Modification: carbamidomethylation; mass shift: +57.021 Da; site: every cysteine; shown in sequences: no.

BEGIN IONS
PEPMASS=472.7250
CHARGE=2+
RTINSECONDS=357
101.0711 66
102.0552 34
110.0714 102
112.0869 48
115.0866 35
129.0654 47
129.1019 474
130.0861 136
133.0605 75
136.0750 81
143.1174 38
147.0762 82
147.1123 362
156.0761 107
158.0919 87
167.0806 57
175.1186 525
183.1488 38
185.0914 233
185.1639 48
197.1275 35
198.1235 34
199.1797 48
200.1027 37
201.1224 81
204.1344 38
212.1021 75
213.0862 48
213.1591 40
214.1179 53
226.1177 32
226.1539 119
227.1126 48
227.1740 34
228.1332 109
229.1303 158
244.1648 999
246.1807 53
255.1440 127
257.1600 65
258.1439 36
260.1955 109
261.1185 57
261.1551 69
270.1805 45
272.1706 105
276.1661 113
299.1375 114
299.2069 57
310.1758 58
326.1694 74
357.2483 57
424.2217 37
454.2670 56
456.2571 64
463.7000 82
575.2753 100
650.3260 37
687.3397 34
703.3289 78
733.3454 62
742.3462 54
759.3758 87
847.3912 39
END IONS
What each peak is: 175.1186 -> y1 +R | 276.1661 -> y2 +T | 575.2753 -> y5 +PSD | 733.3454 -> y7 +SA | 847.3912 -> y8 +N | 212.1021 -> b2 +PN | 299.1375 -> b3 +S | 158.0919 -> y1-NH3 | 112.0869 -> imm(R-NH3)
Leading candidate: PNSAPSDTR
Est. probability: 98%
Modifications: none
Chemical formula: C37H61N13O16
Calculated mass: 943.4359 Da
Error: -0.5 ppm
Matched intensity: 18%
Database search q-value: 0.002
Neutral mass: 943.435 Da
Residues whose order the peaks leave open: P5-D7

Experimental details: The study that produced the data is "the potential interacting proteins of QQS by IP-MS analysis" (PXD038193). The sample comes from Arabidopsis thaliana. Recorded for this sample: material: anthers; time: flower stage 12-15; genotype: wild type; extract: anti-FLAG immunoprecipitation. Protease: trypsin. Peptides were fragmented with HCD and the spectra were recorded on LTQ.